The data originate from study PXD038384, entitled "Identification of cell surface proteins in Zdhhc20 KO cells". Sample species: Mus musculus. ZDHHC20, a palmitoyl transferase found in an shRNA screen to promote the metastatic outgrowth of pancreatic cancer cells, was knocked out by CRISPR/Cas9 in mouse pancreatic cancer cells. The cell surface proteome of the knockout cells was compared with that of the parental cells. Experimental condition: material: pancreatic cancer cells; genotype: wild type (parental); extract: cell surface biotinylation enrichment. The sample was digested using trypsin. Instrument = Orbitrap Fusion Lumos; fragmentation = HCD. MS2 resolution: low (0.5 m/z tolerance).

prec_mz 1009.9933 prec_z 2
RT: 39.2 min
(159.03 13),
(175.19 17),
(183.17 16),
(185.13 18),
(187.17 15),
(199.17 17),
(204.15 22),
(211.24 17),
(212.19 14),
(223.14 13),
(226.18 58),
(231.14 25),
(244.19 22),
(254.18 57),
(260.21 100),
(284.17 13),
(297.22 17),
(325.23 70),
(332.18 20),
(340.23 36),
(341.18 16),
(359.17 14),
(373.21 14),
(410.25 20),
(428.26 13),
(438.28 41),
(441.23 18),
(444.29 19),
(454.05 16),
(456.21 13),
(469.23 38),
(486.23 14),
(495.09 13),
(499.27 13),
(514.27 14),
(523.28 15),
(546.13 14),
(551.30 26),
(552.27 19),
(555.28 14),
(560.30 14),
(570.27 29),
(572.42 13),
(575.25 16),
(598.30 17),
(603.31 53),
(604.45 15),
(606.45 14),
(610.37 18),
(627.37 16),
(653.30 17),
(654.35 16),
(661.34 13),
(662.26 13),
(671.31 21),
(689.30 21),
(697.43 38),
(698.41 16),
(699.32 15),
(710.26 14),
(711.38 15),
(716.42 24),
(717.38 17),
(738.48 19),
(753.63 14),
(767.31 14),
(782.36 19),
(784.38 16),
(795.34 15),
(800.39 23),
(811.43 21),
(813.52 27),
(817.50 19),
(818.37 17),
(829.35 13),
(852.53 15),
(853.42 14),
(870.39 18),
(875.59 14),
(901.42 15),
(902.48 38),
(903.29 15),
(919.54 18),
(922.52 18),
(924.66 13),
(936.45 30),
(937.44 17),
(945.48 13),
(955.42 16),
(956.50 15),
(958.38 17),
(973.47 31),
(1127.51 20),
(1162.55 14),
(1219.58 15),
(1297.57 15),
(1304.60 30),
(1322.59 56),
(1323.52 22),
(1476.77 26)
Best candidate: FTTPIEETGGEGCPGVALIQ (confidence 99%)
Mods: none; Theoretical neutral mass: 2017.9667 Da; Precursor error: +2.7 ppm; Share of listed intensity explained: 26%; Protein match: Tumor necrosis factor receptor superfamily member 12A (Tnfrsf12a, Q9CR75); Taxon: Mus musculus; Order not fixed by the main ion series: F1-I5, G9-E11, P14-G15, I19-Q20
Assignments:
* 231.14 = b2-H2O
* 260.21 = y2
* 332.18 = b3-H2O
* 373.21 = y3
* 444.29 = y4
* 560.30 = b5
* 661.34 = a6
* 671.31 = b6-H2O
* 689.30 = b6
* 697.43 = y7
* 698.41 = y7 M+1
* 800.39 = b7-H2O or y8
* 818.37 = b7
* 901.42 = b8-H2O
* 919.54 = b8
* 958.38 = b9-H2O
* 1162.55 = b11
* 1219.58 = b12
* 1304.60 = b13-H2O
* 1322.59 = b13
* 1323.52 = b13 M+1
* 1476.77 = b15